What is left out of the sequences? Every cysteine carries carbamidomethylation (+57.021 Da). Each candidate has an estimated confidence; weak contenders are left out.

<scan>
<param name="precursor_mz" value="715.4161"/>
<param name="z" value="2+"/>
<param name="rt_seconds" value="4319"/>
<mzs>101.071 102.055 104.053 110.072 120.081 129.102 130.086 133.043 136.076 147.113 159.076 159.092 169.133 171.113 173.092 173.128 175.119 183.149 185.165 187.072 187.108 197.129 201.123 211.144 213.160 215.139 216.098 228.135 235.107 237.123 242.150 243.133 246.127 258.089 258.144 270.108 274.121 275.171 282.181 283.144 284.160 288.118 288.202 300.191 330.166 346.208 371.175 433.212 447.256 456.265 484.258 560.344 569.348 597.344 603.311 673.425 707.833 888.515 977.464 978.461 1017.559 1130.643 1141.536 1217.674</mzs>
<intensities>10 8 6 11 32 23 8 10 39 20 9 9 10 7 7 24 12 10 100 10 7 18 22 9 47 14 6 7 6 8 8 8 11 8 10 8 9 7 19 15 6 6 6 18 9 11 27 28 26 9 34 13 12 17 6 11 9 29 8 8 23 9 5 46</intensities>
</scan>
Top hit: IVSLESQLLTAQK (prob. 99%)
PTMs: none
Elemental formula: C63H112N16O21
Mass error: -0.8 ppm
Backbone bonds with an ion: 10 of 12
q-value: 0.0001
Protein match: Coiled-coil protein (GL50803_0015591, A0A644F565)
Organism: Giardia intestinalis
Peaks accounted for: 147.113 [y1+], 275.171 [y2+], 346.208 [y3+], 447.256 [y4+], 560.344 [y5+], 673.425 [y6+], 888.515 [y8+], 1017.559 [y9+], 1130.643 [y10+], 1217.674 [y11+], 213.160 [b2+], 300.191 [b3+], 129.102 [y1-H2O+], 130.086 [y1-NH3+], 258.144 [y2-NH3+], 282.181 [b3-H2O+], 185.165 [a2+], 173.092 [int. TA], 173.128 [int. SL-CO], 187.108 [int. VS], 197.129 [int. LT-H2O], 201.123 [int. SL], 215.139 [int. LT], 216.098 [int. SQ], 242.150 [int. QL], 243.133 [int. LE], 330.166 [int. SLE], 101.071 [immonium Q], 102.055 [immonium E]

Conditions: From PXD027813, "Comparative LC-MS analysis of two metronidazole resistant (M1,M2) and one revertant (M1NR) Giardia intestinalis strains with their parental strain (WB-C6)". Species: Giardia lamblia ATCC 50803. Sample details: material: trophozoite cells; medium: TYI-S-33; strain: WB-C6; genotype: parental, metronidazole sensitive. The proteins were cleaved with trypsin. Fragmentation by HCD; spectra measured on Q Exactive Plus.